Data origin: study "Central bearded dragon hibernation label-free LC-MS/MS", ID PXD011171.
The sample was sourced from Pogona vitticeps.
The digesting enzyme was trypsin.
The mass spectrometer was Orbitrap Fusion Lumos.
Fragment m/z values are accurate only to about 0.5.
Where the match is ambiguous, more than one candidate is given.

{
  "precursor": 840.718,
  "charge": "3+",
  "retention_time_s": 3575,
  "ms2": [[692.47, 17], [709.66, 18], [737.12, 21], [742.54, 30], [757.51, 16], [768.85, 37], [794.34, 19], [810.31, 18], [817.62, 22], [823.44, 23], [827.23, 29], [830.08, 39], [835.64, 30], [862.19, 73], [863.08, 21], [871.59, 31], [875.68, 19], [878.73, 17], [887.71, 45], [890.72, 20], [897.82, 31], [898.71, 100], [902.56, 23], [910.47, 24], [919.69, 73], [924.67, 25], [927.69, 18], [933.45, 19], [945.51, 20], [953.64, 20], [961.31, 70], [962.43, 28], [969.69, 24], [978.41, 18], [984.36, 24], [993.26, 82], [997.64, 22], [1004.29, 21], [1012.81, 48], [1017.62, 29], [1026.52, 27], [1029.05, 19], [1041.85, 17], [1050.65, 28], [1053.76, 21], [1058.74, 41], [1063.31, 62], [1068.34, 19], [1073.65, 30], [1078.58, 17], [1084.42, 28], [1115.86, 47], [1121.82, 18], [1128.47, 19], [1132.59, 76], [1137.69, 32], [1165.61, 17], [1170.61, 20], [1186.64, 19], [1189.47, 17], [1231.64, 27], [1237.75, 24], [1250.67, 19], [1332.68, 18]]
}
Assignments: 692.47 = y6 or b14++, 768.85 = y15++, 862.19 = y17++, 919.69 = y18++, 984.36 = b9, 993.26 = y19++, 1050.65 = y9 or b21++, 1058.74 = y20++, 1115.86 = y21++, 1137.69 = y10, 1189.47 = y22++, 1250.67 = y11
Rank 1: AAFDMFDADGGGDISTKELGTVM(+15.99)R [0.99]
Elemental formula: C106H166N28O39S2 | Bond coverage: 9 of 23 | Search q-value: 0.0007 | Organism: Pogona vitticeps | Precursor neutral mass: 2519.132 Da | Order not fixed by the main ion series: A8-D9, G10-D13, S15-R24